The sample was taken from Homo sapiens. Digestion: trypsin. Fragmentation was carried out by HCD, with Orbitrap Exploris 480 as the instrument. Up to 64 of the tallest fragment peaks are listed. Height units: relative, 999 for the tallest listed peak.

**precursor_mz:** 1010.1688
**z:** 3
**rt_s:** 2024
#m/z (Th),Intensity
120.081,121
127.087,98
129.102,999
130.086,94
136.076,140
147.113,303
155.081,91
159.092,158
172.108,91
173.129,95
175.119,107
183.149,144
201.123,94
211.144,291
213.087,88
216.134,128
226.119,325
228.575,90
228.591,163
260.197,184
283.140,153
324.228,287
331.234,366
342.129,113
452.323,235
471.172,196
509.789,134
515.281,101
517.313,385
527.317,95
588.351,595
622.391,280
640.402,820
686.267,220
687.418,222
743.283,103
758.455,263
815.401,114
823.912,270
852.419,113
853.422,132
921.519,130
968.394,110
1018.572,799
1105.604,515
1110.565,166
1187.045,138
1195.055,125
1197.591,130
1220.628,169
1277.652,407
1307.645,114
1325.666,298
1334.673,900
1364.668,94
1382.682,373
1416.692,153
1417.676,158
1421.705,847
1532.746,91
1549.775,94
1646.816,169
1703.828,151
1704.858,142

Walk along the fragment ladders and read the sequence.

Neutral precursor mass: 3027.485 Da, from m/z 1010.1688 at charge 3+.

y fragments, read from the C-terminus, starting with one water and one proton (19.018):
y1 147.113: +128.095 = K
y2 260.197: +113.084 = L/I
y3 331.234: +71.037 = A
y4 517.313: +186.079 = W
y5 588.351: +71.038 = A
y6 687.418: +99.067 = V
y7 758.455: +71.037 = A
y8 921.519: +163.064 = Y
y9 1018.572: +97.053 = P
y10 1105.604: +87.032 = S
y11 1220.628: +115.024 = D
y12 1277.652: +57.024 = G
y13 1334.673: +57.021 = G
y14 1421.705: +87.032 = S
y15 1549.775: +128.070 = Q
y16 1646.816: +97.041 = P
y17 1703.828: +57.012 = G
MH+ - last y ion: 1324.66 = residues left unassigned

With a proton (1.007) as the starting point, the b ladder from the N-terminus reads:
b? 527.317: +526.310 = residues left unassigned
b? 640.402: +113.085 = L/I
b? 1110.565: +470.163 = residues left unassigned
b? 1197.591: +87.026 = S
b? 1325.666: +128.075 = Q
b? 1382.682: +57.016 = G

From these steps alone: <526.310>L<470.163>SQGPQSGGDSPYAVAWALK. L = Leu or Ile.

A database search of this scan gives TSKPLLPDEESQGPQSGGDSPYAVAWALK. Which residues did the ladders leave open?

- TSKPL: calculated 526.311, observed 526.310
- PDEE: calculated 470.165, observed 470.163
Calculated mass 3027.483 Da; observed 3027.485 Da.

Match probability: 99%
Ions assigned:
ion	m/z
y1	147.11
y2	260.20
y3	331.23
y4	517.31
y5	588.35
y6	687.42
y7	758.46
y8	921.52
y9	1018.57
y9²⁺	509.79
y10	1105.60
y11	1220.63
y12	1277.65
y13	1334.67
y14	1421.71
y15	1549.78
y16	1646.82
y16²⁺	823.91
y17	1703.83
y17²⁺	852.42
y23²⁺	1195.06
b3²⁺	159.09
b5	527.32
b6	640.40
b10	1110.57
b11	1197.59
b12	1325.67
b13	1382.68
y1-H2O	129.10
y1-NH3	130.09
y15-NH3	1532.75
y16-NH3²⁺	815.40
b6-H2O	622.39
b12-H2O	1307.65
b13-H2O	1364.67
int. GP-CO	127.09
int. GP	155.08
int. PL-CO	183.15
int. PL	211.14
int. PD	213.09
int. SK	216.13
int. PQ	226.12
int. QGP	283.14
int. PLL	324.23
int. PDE	342.13
int. KPLL	452.32
int. PDEE	471.17
int. PDEESQ	686.27
imm. Y	136.08